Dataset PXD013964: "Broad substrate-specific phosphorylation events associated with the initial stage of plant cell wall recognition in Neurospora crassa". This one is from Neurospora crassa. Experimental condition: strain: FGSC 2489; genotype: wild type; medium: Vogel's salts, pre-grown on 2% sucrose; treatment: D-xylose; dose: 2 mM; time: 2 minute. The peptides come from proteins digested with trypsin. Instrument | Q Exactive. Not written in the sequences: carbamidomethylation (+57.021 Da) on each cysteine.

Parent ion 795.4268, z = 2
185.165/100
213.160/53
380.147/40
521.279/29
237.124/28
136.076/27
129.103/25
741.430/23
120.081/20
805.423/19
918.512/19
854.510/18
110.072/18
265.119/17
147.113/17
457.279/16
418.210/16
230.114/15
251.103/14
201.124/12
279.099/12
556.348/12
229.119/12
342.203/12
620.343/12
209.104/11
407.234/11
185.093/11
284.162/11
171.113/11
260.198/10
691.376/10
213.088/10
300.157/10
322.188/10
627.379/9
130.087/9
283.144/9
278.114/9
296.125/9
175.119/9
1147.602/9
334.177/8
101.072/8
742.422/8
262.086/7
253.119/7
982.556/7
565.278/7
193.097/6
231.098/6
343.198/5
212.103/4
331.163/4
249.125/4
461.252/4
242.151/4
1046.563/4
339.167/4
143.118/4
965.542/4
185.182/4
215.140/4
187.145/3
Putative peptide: LVETTQLNAVNM[+15.9949]LK, 0.90
Elemental formula: C68H120N18O23S
Error: -6.5 ppm
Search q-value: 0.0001
Protein match: Clock-controlled gene-15 (ccg-15, Q1K6S6)
Location: 99-112
Taxon: Neurospora crassa
Annotated peaks:
185.165/100 "a2"
213.160/53 "b2"
380.147/40 "?"
521.279/29 "y4"
237.124/28 "?"
136.076/27 "?"
129.103/25 "y1-H2O"
741.430/23 "y7-CH4SO"
120.081/20 "?"
805.423/19 "y7"
918.512/19 "y8"
854.510/18 "y8-CH4SO"
110.072/18 "?"
265.119/17 "?"
147.113/17 "y1"
457.279/16 "y4-CH4SO"
418.210/16 "?"
230.114/15 "?"
251.103/14 "?"
201.124/12 "?"
279.099/12 "?"
556.348/12 "y5-CH4SO"
229.119/12 "?"
342.203/12 "b3"
620.343/12 "y5"
209.104/11 "?"
407.234/11 "y3"
185.093/11 "?"
284.162/11 "?"
171.113/11 "?"
260.198/10 "y2"
691.376/10 "y6"
213.088/10 "?"
300.157/10 "?"
322.188/10 "?"
627.379/9 "y6-CH4SO"
130.087/9 "y1-NH3"
283.144/9 "?"
278.114/9 "?"
296.125/9 "?"
175.119/9 "?"
1147.602/9 "y10"
334.177/8 "?"
101.072/8 "immonium Q"
742.422/8 "?"
262.086/7 "?"
253.119/7 "?"
982.556/7 "?"
565.278/7 "?"
193.097/6 "?"
231.098/6 "?"
343.198/5 "int. TQL"
212.103/4 "?"
331.163/4 "int. TTQ"
249.125/4 "?"
461.252/4 "?"
242.151/4 "?"
1046.563/4 "y9"
339.167/4 "?"
143.118/4 "?"
965.542/4 "?"
185.182/4 "?"
215.140/4 "?"
187.145/3 "?"